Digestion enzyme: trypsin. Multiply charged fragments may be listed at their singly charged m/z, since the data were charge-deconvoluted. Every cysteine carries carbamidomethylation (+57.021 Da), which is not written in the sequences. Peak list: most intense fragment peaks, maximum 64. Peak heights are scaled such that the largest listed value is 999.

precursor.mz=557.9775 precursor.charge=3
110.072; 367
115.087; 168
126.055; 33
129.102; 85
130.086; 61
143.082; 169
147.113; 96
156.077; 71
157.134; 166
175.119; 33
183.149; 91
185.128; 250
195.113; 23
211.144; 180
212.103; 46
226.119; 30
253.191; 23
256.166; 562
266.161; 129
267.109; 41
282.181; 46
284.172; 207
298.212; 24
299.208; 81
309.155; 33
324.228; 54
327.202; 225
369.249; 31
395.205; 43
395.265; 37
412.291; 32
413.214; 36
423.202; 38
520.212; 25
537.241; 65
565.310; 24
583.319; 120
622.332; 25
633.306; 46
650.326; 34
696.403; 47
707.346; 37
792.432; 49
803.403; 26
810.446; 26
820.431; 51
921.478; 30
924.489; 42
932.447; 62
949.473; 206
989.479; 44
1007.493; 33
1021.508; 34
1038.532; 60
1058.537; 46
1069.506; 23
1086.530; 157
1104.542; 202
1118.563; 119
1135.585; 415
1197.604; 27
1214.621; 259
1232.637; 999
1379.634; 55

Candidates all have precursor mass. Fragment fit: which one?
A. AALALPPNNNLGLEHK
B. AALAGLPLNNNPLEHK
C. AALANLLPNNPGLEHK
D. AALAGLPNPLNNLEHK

Selected: A, AALALPPNNNLGLEHK. Ion types: b and y; matched: 13 for A, 6 for B, 7 for C and 6 for D.

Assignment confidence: 99%
Peak identities:
* 110.072 = Imm-H
* 115.087 = a2
* 129.102 = y1-18
* 130.086 = y1-17
* 143.082 = b2
* 147.113 = y1
* 157.134 = internal AL-28
* 183.149 = internal LP-28
* 185.128 = internal AL
* 195.113 = internal PP
* 211.144 = internal LP
* 212.103 = internal PN
* 256.166 = b3
* 266.161 = y2-18
* 267.109 = internal EH
* 282.181 = internal ALP
* 284.172 = y2
* 298.212 = internal LAL
* 299.208 = a4
* 309.155 = internal PPN
* 327.202 = b4
* 369.249 = internal ALAL
* 395.205 = y3-18
* 395.265 = internal LALP
* 413.214 = y3
* 423.202 = internal PPNN
* 537.241 = internal PPNNN
* 565.310 = y5-18
* 583.319 = y5
* 650.326 = internal PPNNNL
* 696.403 = y6
* 792.432 = y7-18
* 810.446 = y7
* 924.489 = y8
* 1021.508 = y9-17
* 1038.532 = y9
* 1118.563 = y10-17
* 1135.585 = y10
* 1214.621 = y11-18
* 1232.637 = y11